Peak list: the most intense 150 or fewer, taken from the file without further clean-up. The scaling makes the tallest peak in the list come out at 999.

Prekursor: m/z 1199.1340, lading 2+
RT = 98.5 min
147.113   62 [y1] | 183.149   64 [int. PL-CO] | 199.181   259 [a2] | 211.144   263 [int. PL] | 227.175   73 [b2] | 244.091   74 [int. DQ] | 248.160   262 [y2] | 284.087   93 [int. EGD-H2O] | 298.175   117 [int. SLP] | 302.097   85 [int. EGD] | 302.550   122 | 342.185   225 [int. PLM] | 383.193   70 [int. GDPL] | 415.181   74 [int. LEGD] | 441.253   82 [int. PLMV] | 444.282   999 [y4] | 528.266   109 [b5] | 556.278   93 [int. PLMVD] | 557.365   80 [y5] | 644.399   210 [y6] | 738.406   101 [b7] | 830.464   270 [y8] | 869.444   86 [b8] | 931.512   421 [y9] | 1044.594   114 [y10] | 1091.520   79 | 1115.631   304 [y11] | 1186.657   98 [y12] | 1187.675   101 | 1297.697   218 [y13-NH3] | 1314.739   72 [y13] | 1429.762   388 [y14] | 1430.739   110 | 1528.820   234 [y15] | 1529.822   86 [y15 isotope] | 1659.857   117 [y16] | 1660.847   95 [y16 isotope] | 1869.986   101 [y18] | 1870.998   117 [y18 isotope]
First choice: LLEGDPLMVDQAALTGESLPVTK
Confidence: very strong, 99%
Elemental formula: C105H177N25O36S; Precursor mass error: +1.1 ppm; Bond coverage: 16 of 22; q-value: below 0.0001; Observed mass: 2396.253 Da

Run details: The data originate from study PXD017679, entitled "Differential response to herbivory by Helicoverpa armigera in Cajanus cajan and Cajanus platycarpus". Source organism: Cajanus cajan. Sample conditions: material: leaf. The digesting enzyme was trypsin. Mass spectrometer used: Q Exactive HF.